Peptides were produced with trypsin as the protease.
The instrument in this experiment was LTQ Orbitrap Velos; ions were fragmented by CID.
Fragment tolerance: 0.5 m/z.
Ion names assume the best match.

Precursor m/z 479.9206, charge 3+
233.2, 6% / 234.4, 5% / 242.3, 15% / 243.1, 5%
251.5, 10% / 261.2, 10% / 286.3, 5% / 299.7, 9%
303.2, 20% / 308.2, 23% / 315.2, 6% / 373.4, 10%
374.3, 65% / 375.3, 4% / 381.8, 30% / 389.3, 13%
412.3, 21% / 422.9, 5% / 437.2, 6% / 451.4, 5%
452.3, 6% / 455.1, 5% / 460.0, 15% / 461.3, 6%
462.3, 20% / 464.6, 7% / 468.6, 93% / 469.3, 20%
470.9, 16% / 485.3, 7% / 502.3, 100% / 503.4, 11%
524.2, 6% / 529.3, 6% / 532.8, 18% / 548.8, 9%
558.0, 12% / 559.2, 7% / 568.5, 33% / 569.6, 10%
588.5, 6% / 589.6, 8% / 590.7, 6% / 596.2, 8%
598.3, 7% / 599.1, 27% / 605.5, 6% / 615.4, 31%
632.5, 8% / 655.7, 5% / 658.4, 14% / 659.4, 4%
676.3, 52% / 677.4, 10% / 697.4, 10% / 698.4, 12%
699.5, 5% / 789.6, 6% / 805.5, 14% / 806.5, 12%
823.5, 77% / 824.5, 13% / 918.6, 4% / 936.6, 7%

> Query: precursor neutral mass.
By the relation M = (m/z − 1.00728) × 3, M is 1436.740 Da.

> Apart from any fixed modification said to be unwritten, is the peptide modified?
Modifications to report: none.

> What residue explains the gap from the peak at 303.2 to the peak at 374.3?
The interval measures 71.1 and matches alanine (A), residue mass 71.0.

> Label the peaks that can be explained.
| m/z | ion |
|---|---|
| 242.3 | b2 |
| 303.2 | y2 |
| 308.2 | y5++ |
| 315.2 | a3 |
| 374.3 | y3 |
| 375.3 | y3 iso1 |
| 381.8 | y6++ |
| 412.3 | b7++ |
| 460.0 | b8-H2O++ |
| 468.6 | b8++ |
| 485.3 | y4-NH3 |
| 502.3 | y4 |
| 503.4 | y4 iso1 |
| 529.3 | b5 |
| 532.8 | b9++ |
| 568.5 | b10++ |
| 599.1 | y10++ |
| 615.4 | y5 |
| 632.5 | b11++ |
| 658.4 | b6-H2O |
| 676.3 | b6 |
| 677.4 | b6 iso1 |
| 805.5 | b7-H2O |
| 823.5 | b7 |
| 824.5 | b7 iso1 |
| 936.6 | b8 |

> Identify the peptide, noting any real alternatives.
LQTEGFFLQAQR - 99%

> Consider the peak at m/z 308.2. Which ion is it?
m/z 308.2, ion y5++, the last 5 residues (LQAQR), charge 2+.

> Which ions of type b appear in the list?
b2, b5, b6, b7, b8, b9, b10 and b11.